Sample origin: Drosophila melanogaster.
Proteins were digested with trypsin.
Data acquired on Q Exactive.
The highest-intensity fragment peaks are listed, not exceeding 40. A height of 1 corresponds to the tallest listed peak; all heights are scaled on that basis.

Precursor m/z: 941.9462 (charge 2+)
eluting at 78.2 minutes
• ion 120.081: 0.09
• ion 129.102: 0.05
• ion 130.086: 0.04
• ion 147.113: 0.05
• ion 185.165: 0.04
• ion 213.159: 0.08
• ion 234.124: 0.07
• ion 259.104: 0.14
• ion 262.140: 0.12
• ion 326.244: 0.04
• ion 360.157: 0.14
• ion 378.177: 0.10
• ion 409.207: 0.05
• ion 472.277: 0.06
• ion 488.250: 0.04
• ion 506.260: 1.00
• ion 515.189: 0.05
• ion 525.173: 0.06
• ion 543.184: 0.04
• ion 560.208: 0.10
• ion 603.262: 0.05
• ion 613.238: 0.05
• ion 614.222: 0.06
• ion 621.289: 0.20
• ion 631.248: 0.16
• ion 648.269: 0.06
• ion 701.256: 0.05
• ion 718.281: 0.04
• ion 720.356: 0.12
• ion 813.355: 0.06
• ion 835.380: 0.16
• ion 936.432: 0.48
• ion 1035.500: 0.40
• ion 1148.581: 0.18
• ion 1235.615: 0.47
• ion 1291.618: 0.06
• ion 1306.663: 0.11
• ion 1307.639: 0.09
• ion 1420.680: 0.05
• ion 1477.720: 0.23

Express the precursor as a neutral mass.
M = (m/z − 1.00728) × 2 = 1881.878 Da.

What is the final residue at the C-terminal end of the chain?
K, lysine.

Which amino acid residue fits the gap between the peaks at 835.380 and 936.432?
The spacing comes out at 101.052. That corresponds to threonine (T), residue mass 101.048.

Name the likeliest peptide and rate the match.
GSNFGNASLVTDVDPFDK (confidence 99%)

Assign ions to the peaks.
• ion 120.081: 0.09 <imm(F)>
• ion 129.102: 0.05 <y(1)-H2O>
• ion 130.086: 0.04 <y(1)-NH3>
• ion 147.113: 0.05 <y(1)>
• ion 185.165: 0.04 <internal-LV-CO>
• ion 213.159: 0.08 <internal-LV>
• ion 234.124: 0.07 <?>
• ion 259.104: 0.14 <b(3)>
• ion 262.140: 0.12 <y(2)>
• ion 326.244: 0.04 <?>
• ion 360.157: 0.14 <internal-DPF>
• ion 378.177: 0.10 <?>
• ion 409.207: 0.05 <y(3)>
• ion 472.277: 0.06 <?>
• ion 488.250: 0.04 <y(4)-H2O>
• ion 506.260: 1.00 <y(4)>
• ion 515.189: 0.05 <?>
• ion 525.173: 0.06 <?>
• ion 543.184: 0.04 <?>
• ion 560.208: 0.10 <b(6)-NH3>
• ion 603.262: 0.05 <?>
• ion 613.238: 0.05 <?>
• ion 614.222: 0.06 <?>
• ion 621.289: 0.20 <y(5)>
• ion 631.248: 0.16 <b(7)-NH3>
• ion 648.269: 0.06 <b(7)>
• ion 701.256: 0.05 <?>
• ion 718.281: 0.04 <b(8)-NH3>
• ion 720.356: 0.12 <y(6)>
• ion 813.355: 0.06 <?>
• ion 835.380: 0.16 <y(7)>
• ion 936.432: 0.48 <y(8)>
• ion 1035.500: 0.40 <y(9)>
• ion 1148.581: 0.18 <y(10)>
• ion 1235.615: 0.47 <y(11)>
• ion 1291.618: 0.06 <?>
• ion 1306.663: 0.11 <y(12)>
• ion 1307.639: 0.09 <?>
• ion 1420.680: 0.05 <y(13)>
• ion 1477.720: 0.23 <y(14)>

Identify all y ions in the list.
y1, y2, y3, y4, y5, y6, y7, y8, y9, y10, y11, y12, y13 and y14.

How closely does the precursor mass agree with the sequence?
The theoretical value, m/z 941.9445, yields a relative error of +1.8 ppm.

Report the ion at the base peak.
m/z 506.260 = y(4); the last 4 residues (PFDK), charge 1+.

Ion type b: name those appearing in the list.
b3 and b7.